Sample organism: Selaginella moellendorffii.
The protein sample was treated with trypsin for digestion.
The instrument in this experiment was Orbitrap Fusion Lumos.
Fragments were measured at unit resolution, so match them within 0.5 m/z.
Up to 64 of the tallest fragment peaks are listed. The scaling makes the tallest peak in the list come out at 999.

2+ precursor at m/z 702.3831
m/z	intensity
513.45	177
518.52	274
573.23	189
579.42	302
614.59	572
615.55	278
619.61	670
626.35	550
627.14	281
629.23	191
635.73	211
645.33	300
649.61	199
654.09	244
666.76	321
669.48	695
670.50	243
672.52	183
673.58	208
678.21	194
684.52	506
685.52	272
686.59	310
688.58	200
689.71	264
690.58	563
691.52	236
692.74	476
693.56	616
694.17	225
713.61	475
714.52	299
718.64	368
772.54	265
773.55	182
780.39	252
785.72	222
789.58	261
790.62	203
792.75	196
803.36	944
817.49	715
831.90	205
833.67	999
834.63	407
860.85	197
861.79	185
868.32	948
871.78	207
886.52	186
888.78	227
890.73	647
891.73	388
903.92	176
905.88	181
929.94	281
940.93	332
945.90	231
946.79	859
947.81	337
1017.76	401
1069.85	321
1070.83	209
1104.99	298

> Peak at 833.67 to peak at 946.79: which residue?
The gap is 113.12, which matches leucine or isoleucine (L/I), residue mass 113.08.

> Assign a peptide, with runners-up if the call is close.
IGESALDVTMVIR
Certainty: 99%

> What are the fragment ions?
[(518.52, "y4"), (619.61, "y5"), (686.59, "b7"), (693.56, "prec-H2O^2"), (718.64, "y6"), (785.72, "b8"), (833.67, "y7"), (834.63, "y7 iso1"), (946.79, "y8"), (947.81, "y8 iso1"), (1017.76, "y9")]

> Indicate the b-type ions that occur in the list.
b7 and b8.

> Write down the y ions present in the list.
y4, y5, y6, y7, y8 and y9.